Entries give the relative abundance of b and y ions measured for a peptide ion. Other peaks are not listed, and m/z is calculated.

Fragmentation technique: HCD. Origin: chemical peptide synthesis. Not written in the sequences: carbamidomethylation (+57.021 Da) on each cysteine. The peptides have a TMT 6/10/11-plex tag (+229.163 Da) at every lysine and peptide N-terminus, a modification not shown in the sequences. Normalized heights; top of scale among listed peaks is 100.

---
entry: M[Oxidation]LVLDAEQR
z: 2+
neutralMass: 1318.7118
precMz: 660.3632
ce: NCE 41
mz: [175.119,303.178,377.206,432.220,490.290,503.257,589.358,618.284,702.442,731.368,817.469,830.437,888.506,943.521]
intensity: [50.0,82.0,10.0,3.0,6.0,100.0,8.0,8.0,2.0,12.0,6.0,14.0,2.0,17.0]
assignment: ["y1","y2","b1","y3","b2","y4","b3","y5","b4","y6","b5","y7","b6","y8"]

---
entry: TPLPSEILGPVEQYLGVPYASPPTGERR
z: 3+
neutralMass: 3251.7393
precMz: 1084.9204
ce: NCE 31
mz: [331.218,541.355,615.815,1080.650,1356.703,1461.771]
intensity: [100.0,33.3,16.7,16.7,33.3,50.0]
assignment: ["b1","b3","y11^2","b8","y25^2","y27^2"]

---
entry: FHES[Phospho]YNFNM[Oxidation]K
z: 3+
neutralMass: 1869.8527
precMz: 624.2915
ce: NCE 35
mz: [257.652,262.159,319.181,322.174,376.276,377.239,392.715,405.673,514.298,523.311,544.226,637.354,643.340,784.422,898.465,1087.445]
intensity: [22.0,6.0,8.0,37.0,100.0,35.0,6.0,16.0,88.0,49.0,24.0,49.0,22.0,16.0,5.0,4.0]
assignment: ["b2^2","y2^2","y3^2","b3^2","y1","b1","y4^2","b4^2","b2","y2","b6^2","y3","b3","y4","y5","b6"]

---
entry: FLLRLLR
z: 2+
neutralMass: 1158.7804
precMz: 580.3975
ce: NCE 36
mz: [175.119,288.203,377.239,380.258,401.287,436.800,490.323,493.342,557.388,603.407,670.472,759.508,783.556,872.592]
intensity: [100.0,6.1,27.3,18.2,15.1,9.1,30.3,18.2,9.1,21.2,6.1,12.1,15.1,12.1]
assignment: ["y1","y2","b1","b4^2","y3","b5^2","b2","b6^2","y4","b3","y5","b4","y6","b5"]

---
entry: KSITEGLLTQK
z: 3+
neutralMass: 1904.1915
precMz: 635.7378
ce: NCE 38
mz: [294.218,303.195,337.734,376.276,394.276,444.800,504.334,509.321,537.832,587.428,594.374,605.382,650.916,674.460,701.440,718.466,765.469,787.544,831.550,888.572,1017.634,1074.656,1118.662,1187.740,1300.824,1318.778]
intensity: [6.0,5.0,13.0,44.0,20.0,24.0,39.0,46.0,94.0,5.0,100.0,79.0,45.0,7.0,20.0,43.0,6.0,3.0,5.0,19.0,12.0,9.0,8.0,11.0,6.0,3.0]
assignment: ["b1^2","y3^2","b2^2","y1","b3^2","b4^2","y2","b5^2","b6^2","b1","b7^2","y3","b8^2","b2","b9^2","y4","b10^2","b3","y5","y6","b5","b6","y8","b7","b8","y10"]

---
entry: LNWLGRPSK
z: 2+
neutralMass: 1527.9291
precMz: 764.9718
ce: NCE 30
mz: [343.254,376.276,387.245,443.787,457.297,485.295,536.827,560.361,577.338,593.848,643.377,716.462,773.483,813.482,886.567,969.583,1072.646,1186.689]
intensity: [86.0,50.0,6.0,8.0,40.0,12.0,8.0,99.0,15.0,15.0,38.0,6.0,54.0,10.0,34.0,66.0,34.0,100.0]
assignment: ["b1","y1","y5^2","y6^2","b2","b6^2","y7^2","y3","b8^2","y8^2","b3","y4","y5","b5","y6","b6","y7","y8"]